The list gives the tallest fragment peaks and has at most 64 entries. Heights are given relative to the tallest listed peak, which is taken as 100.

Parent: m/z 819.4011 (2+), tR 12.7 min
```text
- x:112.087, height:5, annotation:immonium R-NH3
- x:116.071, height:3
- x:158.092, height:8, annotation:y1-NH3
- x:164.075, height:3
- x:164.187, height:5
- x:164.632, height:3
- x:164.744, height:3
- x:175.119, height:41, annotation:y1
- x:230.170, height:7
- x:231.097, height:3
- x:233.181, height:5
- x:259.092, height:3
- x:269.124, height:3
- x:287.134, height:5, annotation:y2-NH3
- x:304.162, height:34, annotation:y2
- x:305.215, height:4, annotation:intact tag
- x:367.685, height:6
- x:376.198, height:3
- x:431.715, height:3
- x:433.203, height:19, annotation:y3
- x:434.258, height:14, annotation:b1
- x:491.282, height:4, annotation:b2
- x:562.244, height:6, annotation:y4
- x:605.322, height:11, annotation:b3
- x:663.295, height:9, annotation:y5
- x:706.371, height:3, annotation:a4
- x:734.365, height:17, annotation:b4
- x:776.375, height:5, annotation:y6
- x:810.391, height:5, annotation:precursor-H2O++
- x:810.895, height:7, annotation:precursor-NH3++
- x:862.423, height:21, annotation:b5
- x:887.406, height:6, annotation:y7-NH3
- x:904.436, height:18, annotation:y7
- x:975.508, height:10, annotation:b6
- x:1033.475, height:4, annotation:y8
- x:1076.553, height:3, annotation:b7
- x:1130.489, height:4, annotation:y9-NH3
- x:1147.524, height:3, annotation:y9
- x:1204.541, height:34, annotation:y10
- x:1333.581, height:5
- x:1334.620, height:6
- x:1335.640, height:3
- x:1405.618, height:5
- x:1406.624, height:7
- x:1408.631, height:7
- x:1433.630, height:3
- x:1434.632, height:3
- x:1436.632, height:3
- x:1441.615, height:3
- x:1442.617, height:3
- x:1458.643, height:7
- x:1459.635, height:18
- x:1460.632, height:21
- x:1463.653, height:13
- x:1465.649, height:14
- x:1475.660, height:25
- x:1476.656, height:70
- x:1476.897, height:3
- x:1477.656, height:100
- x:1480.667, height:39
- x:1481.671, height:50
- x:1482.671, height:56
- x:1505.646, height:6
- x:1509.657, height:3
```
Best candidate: [+304.2071]-EGNEQLTEEER
ID confidence: very high, 99%
Calculated monoisotopic mass: 1636.7865 Da
Error: +0.7 ppm
Share of listed intensity explained: 37%
Bonds covered: 10 of 10
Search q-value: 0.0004
Organism: Homo sapiens
Measured neutral mass: 1636.788 Da
Order not shown by the fragments: none

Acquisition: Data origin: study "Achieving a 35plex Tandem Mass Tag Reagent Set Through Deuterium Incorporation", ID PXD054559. The sample was sourced from Homo sapiens. Recorded for this sample: material: cells. Digestion protease: trypsin. Method used for fragmentation: HCD.